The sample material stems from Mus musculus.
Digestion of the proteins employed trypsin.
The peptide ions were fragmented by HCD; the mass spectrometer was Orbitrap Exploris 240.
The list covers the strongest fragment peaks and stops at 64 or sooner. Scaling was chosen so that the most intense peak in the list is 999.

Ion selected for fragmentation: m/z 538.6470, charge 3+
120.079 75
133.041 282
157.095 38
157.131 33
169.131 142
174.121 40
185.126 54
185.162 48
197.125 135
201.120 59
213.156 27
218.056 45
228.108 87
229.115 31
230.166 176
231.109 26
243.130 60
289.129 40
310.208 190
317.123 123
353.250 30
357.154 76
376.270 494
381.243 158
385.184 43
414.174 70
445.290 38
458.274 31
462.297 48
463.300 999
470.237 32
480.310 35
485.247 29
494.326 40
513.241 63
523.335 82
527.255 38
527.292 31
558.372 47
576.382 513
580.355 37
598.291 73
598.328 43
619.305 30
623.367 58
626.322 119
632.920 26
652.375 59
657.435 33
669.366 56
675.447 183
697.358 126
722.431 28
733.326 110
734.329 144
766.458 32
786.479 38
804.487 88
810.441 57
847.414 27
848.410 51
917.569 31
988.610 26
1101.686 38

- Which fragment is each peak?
  y2 (463.30), y3 (576.38), y1 (376.27), immonium C(cam) (133.04), PVL internal (310.21), y4 (675.45), tag ion (230.17), PVLA internal (381.24), PV-CO internal (169.13), PV internal (197.13), b7 (697.36), b3 (317.12), b6 (626.32), y5 (804.49), C(+57.02)PV internal (357.15), b4 (414.17), b5 (513.24), LE internal (243.13), LS internal (201.12), PVLALE internal (623.37), b8 (810.44), a7 (669.37), LA internal (185.13), VL-CO internal (185.16), y3-H2O (558.37), GC(+57.02) internal (218.06), a6 (598.33), a3 (289.13), PVLAL internal (494.33), b2 (157.10), y8 (1101.69), y2-H2O (445.29), y5-H2O (786.48), y4-H2O (657.44), LA-CO internal (157.13), C(+57.02)PVL internal (470.24), EV internal (229.12), y6 (917.57), a5 (485.25), VL internal (213.16), y7 (988.61)

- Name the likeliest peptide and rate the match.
  #1 VGC(+57.02)PVLALEVLSK(+229.16) - 99%

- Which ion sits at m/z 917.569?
  m/z: 917.569 | Ion: y6 | Description: the last 6 residues (LEVLSK), charge 1+

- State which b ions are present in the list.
  b2, b3, b4, b5, b6, b7 and b8.

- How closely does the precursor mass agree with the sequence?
  The error is -14.4 ppm, given a calculated m/z of 538.6548.

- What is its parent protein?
  DmX-like protein 2 (Dmxl2, Q8BPN8), residues 1894 to 1906.